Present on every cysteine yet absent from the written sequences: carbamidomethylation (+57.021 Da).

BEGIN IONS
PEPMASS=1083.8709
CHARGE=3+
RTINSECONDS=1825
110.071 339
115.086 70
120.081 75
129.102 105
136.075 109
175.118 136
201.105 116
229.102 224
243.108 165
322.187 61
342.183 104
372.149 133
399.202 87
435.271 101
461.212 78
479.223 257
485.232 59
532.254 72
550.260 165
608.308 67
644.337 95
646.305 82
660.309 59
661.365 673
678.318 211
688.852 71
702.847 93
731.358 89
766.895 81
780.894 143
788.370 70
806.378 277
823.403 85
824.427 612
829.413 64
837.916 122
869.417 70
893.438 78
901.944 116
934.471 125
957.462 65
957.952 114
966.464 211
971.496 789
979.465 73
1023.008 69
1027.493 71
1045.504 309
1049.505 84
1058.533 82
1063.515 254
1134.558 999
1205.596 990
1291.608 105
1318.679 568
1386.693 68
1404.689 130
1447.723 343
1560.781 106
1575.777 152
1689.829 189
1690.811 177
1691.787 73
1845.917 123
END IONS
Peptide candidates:
1. [Acetyl]-EGIHAQQKEPMIGVNQELAYFYPELFR: likely
Assigned peaks:
- y8, 1134.558
- y9, 1205.596
- y7, 971.496
- y5, 661.365
- y6, 824.427
- y10, 1318.679
- y11, 1447.723
- immonium H, 110.071
- b7, 806.378
- b4, 479.223
- b9, 1063.515
- internal PM, 229.102
- b6, 678.318
- b17^2, 966.464
- y13, 1689.829
- internal NQ, 243.108
- b5, 550.260
- y12, 1575.777
- b14^2, 780.894
- y1, 175.118
- internal NQE, 372.149
- b12, 1404.689
- b8, 934.471
- y15, 1845.917
- b15^2, 837.916
- internal PM-CO, 201.105
- b16^2, 901.944
- b17-NH3^2, 957.952
- immonium Y, 136.075
- b14, 1560.781
- b11, 1291.608
- internal PMI, 342.183
- y3, 435.271
- y5-NH3, 644.337
- b12^2, 702.847
- b13^2, 731.358
- internal PMIG, 399.202
- b19^2, 1058.533
- b11^2, 646.305
- b16-NH3^2, 893.438
- b4-H2O, 461.212
- immonium F, 120.081
- b7-H2O, 788.370
- b18^2, 1023.008
- b17-H2O^2, 957.462
- y2, 322.187
- internal NQEL, 485.232
- b6-H2O, 660.309

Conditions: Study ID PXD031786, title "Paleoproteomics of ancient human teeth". Species of origin: Homo sapiens. The sample: material: ancient tooth. Digestion enzyme: trypsin. Which instrument? Orbitrap Exploris 480.